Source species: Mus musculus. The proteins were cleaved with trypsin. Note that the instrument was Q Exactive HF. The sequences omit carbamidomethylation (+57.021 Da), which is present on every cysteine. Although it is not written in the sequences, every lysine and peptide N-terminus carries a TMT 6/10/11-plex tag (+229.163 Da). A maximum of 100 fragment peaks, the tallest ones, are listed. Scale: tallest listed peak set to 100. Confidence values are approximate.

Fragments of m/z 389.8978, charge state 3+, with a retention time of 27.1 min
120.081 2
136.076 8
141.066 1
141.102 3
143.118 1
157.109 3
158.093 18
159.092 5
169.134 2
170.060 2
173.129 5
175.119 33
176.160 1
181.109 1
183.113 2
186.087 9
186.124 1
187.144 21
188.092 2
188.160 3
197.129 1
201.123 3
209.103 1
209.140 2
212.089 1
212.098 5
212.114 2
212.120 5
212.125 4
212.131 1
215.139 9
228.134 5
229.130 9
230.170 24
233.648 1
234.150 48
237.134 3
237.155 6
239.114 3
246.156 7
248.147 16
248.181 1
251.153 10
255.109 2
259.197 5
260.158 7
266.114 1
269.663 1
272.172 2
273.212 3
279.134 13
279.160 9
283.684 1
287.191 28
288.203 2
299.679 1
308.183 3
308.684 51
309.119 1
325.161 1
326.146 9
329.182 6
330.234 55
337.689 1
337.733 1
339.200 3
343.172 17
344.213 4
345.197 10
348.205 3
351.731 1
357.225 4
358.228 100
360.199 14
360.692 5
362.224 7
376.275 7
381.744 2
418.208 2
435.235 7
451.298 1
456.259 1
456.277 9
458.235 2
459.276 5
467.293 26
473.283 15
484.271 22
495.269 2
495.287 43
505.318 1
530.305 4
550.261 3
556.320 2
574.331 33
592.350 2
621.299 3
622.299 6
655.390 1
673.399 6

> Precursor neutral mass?
1166.672 Da, the result of (m/z minus 1.00728) times 3.

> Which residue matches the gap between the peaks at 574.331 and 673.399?
Peak-to-peak difference 99.068; matches valine (V), residue mass 99.068.

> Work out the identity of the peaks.
175.119,y(1) +R
246.156,y(2) +A
360.199,y(3) +N
473.283,y(4) +I
574.331,y(5) +T
673.399,y(6) +V
287.191,b(1) +G
358.228,b(2) +A
495.287,b(3) +H
248.147,b(3)^2
348.205,b(5)^2 +VT
157.109,y(1)-H2O
158.093,y(1)-NH3
229.130,y(2)-NH3
343.172,y(3)-NH3
456.259,y(4)-NH3
556.320,y(5)-H2O
655.390,y(6)-H2O
339.200,b(5)-H2O^2
259.197,a(1)
330.234,a(2)
467.293,a(3)
173.129,int. VT-CO
181.109,int. AH-CO
183.113,int. VT-H2O
186.087,int. NA
187.144,int. TI-CO
197.129,int. TI-H2O
201.123,int. VT
209.103,int. AH
209.140,int. HV-CO
215.139,int. TI
228.134,int. IN
237.134,int. HV
329.182,int. TIN
230.170,whole tag

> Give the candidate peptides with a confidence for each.
GAHVTINAR
Estimated confidence: firm, 99%

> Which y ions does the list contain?
y1, y2, y3, y4, y5 and y6.

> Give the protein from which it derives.
Drebrin-like protein (Dbnl, Q62418), residues 110 to 118.